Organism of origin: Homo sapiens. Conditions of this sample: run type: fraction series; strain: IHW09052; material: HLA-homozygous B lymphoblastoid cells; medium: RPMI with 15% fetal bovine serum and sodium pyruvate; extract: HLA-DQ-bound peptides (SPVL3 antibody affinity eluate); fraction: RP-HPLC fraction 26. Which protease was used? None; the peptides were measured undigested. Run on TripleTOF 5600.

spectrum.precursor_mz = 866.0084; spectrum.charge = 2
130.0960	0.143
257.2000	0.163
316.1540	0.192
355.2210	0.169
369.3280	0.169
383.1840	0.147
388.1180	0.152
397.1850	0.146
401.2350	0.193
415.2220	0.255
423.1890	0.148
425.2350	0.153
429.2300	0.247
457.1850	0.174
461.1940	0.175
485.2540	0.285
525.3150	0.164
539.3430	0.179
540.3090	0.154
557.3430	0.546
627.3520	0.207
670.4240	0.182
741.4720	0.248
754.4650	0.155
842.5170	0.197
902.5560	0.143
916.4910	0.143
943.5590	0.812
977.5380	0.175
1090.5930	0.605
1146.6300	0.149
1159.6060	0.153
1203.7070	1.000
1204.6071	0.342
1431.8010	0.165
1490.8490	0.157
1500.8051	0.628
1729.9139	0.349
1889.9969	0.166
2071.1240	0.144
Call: VISDILFTTALPTRIA
Confidence in the match: secure
Modifications: none; Matched intensity: 54%; Bonds covered: 9 of 15; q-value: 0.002; From protein: G-protein coupled receptor 183 (GPR183, P32249); Taxon: Homo sapiens; Precursor neutral mass: 1730.002 Da; Order not shown by the fragments: V1-S3, P12-A16
Explained peaks:
m/z 1203.7070: y11
m/z 943.5590: y9
m/z 1500.8051: y14-H2O
m/z 1090.5930: y10
m/z 557.3430: y5
m/z 415.2220: b4
m/z 741.4720: y7
m/z 429.2300: internal-ISDI
m/z 842.5170: y8
m/z 316.1540: internal-ISD
m/z 670.4240: y6
m/z 539.3430: y5-H2O
m/z 1431.8010: y13
m/z 540.3090: y5-NH3